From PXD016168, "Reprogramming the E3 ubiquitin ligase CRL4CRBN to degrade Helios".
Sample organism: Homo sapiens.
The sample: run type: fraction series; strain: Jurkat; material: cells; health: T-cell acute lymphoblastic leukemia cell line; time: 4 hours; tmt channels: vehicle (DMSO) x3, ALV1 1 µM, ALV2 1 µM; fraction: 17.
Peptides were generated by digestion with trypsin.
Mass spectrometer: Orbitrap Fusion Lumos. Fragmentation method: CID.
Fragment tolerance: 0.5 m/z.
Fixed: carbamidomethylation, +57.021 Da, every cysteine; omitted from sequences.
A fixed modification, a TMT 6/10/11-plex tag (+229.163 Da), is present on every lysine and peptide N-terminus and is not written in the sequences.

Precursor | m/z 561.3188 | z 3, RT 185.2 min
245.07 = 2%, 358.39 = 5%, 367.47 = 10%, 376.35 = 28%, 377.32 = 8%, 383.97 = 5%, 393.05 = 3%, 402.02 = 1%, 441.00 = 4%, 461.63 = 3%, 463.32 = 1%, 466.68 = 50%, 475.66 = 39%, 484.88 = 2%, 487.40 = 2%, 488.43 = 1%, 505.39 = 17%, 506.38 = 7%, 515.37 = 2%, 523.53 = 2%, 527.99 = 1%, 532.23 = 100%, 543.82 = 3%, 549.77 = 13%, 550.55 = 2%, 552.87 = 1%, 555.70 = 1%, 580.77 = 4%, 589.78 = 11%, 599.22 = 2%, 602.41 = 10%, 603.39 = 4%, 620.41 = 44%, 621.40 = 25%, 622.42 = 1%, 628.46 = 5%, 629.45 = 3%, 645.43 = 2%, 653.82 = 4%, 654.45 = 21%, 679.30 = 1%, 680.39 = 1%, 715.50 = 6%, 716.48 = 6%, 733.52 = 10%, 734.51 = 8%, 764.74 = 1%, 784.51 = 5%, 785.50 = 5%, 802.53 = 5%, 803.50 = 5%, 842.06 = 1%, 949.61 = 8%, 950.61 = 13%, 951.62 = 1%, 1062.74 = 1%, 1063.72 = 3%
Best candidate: ADVLSSFLDEK, near certain
Chemical formula: C70[13C]8H126N14[15N]2O24
Source protein: Pseudouridylate synthase PUS7L (PUS7L, Q9H0K6)
Position in protein: 122-132
Protein's organism: Homo sapiens
Neutral mass: 1680.935 Da
Order not shown by the fragments: A1-L4
Ion assignments: y4^2+ at 367.47, y1 at 376.35, y1 iso1 at 377.32, y5^2+ at 441.00, b7-H2O^2+ at 466.68, b7^2+ at 475.66, y2 at 505.39, y2 iso1 at 506.38, b8^2+ at 532.23, b9^2+ at 589.78, y3-H2O at 602.41, y3 at 620.41, b4 at 628.46, b10^2+ at 653.82, y4 at 733.52, b6-H2O at 784.51, b6 at 802.53, b7 at 949.61, y6-NH3 at 950.61, y6-NH3 iso1 at 951.62